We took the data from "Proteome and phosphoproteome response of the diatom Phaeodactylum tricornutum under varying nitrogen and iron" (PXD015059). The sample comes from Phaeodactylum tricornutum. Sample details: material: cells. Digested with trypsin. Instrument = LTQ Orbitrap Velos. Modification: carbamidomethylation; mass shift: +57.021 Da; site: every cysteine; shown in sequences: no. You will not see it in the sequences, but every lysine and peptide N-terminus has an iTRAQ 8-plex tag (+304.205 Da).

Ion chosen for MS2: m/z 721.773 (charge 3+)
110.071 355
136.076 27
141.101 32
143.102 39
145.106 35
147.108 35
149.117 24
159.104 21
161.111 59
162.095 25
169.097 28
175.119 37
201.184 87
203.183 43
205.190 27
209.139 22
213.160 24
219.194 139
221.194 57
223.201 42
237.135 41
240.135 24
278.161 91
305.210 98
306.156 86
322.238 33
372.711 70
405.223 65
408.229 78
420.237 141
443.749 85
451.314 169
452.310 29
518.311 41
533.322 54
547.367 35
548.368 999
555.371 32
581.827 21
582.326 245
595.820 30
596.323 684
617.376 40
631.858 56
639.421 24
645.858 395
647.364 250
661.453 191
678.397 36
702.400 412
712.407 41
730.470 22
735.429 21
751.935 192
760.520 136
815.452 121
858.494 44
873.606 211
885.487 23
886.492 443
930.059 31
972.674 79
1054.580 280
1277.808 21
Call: DINPAAPAHVLVIPK (99%)
Modifications: only the fixed ones
Bond coverage: 12 of 14
Order not shown by the fragments: P4-A5, P7-A8
Marked peaks:
- y1, 451.314
- y2, 548.368
- y3, 661.453
- y4, 760.520
- y5, 873.606
- y6, 972.674
- y7(2+), 555.371
- b1, 420.237
- b2, 533.322
- b3, 647.364
- b5, 815.452
- b6, 886.492
- b8, 1054.580
- b9(2+), 596.323
- b10(2+), 645.858
- b11(2+), 702.400
- b12(2+), 751.935
- a6, 858.494
- internal PA-28, 141.101
- internal PA, 169.097
- internal HV-28, 209.139
- internal VL, 213.160
- internal HV, 237.135
- internal PAA, 240.135
- internal PAH, 306.156
- internal PAHV, 405.223
- internal PAHVL, 518.311
- internal PAHVLV, 617.376
- imm H, 110.071
- intact tag, 305.210